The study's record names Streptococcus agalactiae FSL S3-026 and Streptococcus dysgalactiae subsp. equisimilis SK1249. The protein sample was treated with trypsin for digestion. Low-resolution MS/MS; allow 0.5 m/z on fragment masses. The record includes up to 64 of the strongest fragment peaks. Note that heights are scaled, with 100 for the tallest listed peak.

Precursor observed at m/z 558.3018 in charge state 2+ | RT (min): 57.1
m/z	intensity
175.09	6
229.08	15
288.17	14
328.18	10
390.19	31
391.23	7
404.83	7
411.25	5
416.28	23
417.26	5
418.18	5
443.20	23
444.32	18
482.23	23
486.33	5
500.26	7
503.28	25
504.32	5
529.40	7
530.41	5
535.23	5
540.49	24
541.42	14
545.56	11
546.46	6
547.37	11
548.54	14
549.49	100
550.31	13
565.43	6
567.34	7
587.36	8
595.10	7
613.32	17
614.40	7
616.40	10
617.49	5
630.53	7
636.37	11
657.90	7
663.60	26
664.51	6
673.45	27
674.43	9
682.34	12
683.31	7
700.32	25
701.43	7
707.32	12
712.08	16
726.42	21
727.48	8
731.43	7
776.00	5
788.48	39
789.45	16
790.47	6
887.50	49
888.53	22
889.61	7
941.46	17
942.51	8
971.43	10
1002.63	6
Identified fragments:
- b_2, 229.08
- b_3, 328.18
- y_3, 390.19
- y_3 isotope, 391.23
- b_4, 443.20
- b_5-H2O, 482.23
- y_4-NH3, 486.33
- b_5, 500.26
- y_4, 503.28
- y_4 isotope, 504.32
- precursor-H2O^2, 549.49
- b_6, 613.32
- b_6 isotope, 614.40
- y_5, 616.40
- y_5 isotope, 617.49
- y_6, 673.45
- y_6 isotope, 674.43
- b_7, 726.42
- b_7 isotope, 727.48
- y_7, 788.48
- y_7 isotope, 789.45
- y_8, 887.50
- y_8 isotope, 888.53
- a_9, 941.46
- y_9, 1002.63
Likeliest peptide: LDVDGLLNEK
How sure: 99%
Alternatives: none found
Modified residues: none
Precursor error: +1.8 ppm
Bond coverage: 7 of 9
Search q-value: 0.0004
Precursor neutral mass: 1114.589 Da
Order taken from the database: N8-K10